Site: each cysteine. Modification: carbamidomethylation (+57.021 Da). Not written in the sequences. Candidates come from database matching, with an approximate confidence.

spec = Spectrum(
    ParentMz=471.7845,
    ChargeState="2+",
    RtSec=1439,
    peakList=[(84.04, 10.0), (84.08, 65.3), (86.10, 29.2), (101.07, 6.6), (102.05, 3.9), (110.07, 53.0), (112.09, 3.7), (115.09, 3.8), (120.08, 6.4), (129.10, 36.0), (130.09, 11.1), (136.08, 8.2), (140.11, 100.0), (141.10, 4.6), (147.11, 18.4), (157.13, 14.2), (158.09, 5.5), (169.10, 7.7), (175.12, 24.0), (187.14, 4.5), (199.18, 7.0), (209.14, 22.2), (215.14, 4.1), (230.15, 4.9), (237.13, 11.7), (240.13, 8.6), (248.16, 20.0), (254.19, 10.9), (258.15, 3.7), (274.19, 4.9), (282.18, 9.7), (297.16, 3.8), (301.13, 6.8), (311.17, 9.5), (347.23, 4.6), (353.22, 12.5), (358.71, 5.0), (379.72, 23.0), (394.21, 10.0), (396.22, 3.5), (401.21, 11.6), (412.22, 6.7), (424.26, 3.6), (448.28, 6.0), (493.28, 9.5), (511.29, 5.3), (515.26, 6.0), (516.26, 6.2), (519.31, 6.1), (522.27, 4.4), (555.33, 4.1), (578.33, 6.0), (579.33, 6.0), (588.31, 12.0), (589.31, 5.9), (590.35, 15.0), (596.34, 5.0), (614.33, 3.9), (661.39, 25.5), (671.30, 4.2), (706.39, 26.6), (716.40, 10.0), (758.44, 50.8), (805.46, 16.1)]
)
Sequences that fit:
#1 LAPNSIVTK	65%
#2 LANPSIVTK	10%
The order of two neighbouring residues is in doubt.
Fragment matches for the leading candidate:
* 147.11 = y1
* 248.16 = y2
* 347.23 = y3
* 661.39 = y6
* 758.44 = y7
* 379.72 = y7(2+)
* 282.18 = b3
* 396.22 = b4
* 596.34 = b6
* 129.10 = y1-H2O
* 130.09 = y1-NH3
* 230.15 = y2-H2O
* 578.33 = b6-H2O
* 157.13 = a2
* 254.19 = a3
* 412.22 = internal PNSI
* 511.29 = internal PNSIV
* 84.08 = Imm-K-NH3
* 86.10 = Imm-L/I

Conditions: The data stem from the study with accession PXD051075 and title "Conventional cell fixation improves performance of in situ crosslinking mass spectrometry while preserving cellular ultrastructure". Species listed for the study: Escherichia coli and Homo sapiens. The sample: strain: A549; material: cells; treatment: no fixation; dose: 1 mM labeling reagent; time: 30 min labeling; medium: Ham's F-12K with 10% FBS. Proteins were cut into peptides with trypsin. Which instrument and fragmentation? Orbitrap Eclipse and HCD.